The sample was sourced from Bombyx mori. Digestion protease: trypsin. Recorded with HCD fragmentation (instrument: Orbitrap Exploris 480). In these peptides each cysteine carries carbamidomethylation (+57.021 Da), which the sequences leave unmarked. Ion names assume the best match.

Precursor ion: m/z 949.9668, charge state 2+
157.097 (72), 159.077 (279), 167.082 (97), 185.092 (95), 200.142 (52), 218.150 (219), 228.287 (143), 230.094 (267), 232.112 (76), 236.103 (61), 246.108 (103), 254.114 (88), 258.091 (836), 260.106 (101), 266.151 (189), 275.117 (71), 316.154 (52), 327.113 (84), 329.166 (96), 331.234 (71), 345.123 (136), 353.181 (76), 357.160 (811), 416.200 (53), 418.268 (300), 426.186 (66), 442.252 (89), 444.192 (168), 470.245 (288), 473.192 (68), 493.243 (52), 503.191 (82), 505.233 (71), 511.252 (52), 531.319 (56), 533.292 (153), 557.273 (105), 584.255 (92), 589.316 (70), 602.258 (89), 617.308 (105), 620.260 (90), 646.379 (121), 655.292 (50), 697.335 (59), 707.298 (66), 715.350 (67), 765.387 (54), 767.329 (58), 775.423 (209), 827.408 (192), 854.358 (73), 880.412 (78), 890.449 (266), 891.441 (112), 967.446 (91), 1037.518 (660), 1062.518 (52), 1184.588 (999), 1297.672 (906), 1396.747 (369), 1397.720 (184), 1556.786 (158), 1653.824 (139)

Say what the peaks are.
m/z 218.150: y2 +AK
m/z 331.234: y3 +I
m/z 418.268: y4 +S
m/z 533.292: y5 +D
m/z 646.379: y6 +L
m/z 775.423: y7 +E
m/z 890.449: y8 +D
m/z 1037.518: y9 +F
m/z 1184.588: y10 +F
m/z 1297.672: y11 +L
m/z 1396.747: y12 +V
m/z 1556.786: y13 +C
m/z 1653.824: y14 +P
m/z 827.408: y14++
m/z 159.077: b2 +SA
m/z 246.108: b3 +S
m/z 503.191: b5 +PC
m/z 602.258: b6 +V
m/z 715.350: b7 +L
m/z 200.142: y2-H2O
m/z 584.255: b6-H2O
m/z 697.335: b7-H2O
m/z 157.097: internal SP-CO
m/z 167.082: internal SP-H2O
m/z 185.092: internal SP
m/z 230.094: internal PC-CO
m/z 232.112: internal CV-CO
m/z 258.091: internal PC
m/z 260.106: internal CV
m/z 327.113: internal SPC-H2O
m/z 345.123: internal SPC
m/z 357.160: internal PCV
m/z 444.192: internal SPCV
m/z 470.245: internal PCVL
m/z 473.192: internal DELD
m/z 505.233: internal FDEL

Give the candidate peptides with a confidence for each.
SASPCVLFFDELDSIAK, probability 99%

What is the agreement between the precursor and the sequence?
By calculation the m/z is 949.9639, which means an error of +3.1 ppm.

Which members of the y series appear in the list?
y2, y3, y4, y5, y6, y7, y8, y9, y10, y11, y12, y13 and y14.